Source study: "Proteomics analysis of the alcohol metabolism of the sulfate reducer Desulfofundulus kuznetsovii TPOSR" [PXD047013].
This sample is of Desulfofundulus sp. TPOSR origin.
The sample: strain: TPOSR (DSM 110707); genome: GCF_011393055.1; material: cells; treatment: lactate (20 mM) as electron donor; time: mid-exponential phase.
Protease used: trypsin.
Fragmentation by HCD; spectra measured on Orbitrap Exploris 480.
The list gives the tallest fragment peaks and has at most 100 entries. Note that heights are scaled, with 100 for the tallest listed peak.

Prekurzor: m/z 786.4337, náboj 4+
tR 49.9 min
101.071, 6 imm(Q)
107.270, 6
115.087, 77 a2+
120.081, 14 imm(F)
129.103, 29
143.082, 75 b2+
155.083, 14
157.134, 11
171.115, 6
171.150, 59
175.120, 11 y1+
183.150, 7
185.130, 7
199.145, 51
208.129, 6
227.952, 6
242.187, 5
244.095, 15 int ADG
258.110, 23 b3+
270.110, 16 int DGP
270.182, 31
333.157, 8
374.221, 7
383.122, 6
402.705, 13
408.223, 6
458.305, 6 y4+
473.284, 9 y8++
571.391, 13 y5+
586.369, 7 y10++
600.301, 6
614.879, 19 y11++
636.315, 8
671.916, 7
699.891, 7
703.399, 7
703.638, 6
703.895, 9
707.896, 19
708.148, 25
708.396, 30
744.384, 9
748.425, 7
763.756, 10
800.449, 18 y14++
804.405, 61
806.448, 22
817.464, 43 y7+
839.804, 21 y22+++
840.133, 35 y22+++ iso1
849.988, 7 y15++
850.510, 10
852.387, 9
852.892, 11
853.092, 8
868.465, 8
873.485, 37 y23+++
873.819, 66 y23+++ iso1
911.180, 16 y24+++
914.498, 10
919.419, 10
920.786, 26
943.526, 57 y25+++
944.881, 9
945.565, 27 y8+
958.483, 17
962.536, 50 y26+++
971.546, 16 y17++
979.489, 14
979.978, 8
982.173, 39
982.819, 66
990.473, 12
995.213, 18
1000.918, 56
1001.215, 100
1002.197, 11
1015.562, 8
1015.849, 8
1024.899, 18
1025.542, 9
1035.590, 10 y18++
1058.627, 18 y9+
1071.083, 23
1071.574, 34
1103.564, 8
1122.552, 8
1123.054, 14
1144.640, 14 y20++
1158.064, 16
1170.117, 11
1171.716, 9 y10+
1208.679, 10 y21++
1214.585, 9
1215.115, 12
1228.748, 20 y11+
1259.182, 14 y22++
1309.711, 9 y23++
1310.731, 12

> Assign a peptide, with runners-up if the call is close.
AADGPLTTQFAKDQVEELGLLKMDLLGLR
Assignment confidence: high

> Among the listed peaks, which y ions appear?
y1, y4, y5, y7, y8, y9, y10, y11, y14, y15, y17, y18, y20, y21, y22, y23, y24, y25 and y26.

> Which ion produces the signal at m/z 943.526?
Ion: y25+++. m/z: 943.526. Corresponds to the last 25 residues (PLTTQFAKDQVEELGLLKMDLLGLR), charge 3+.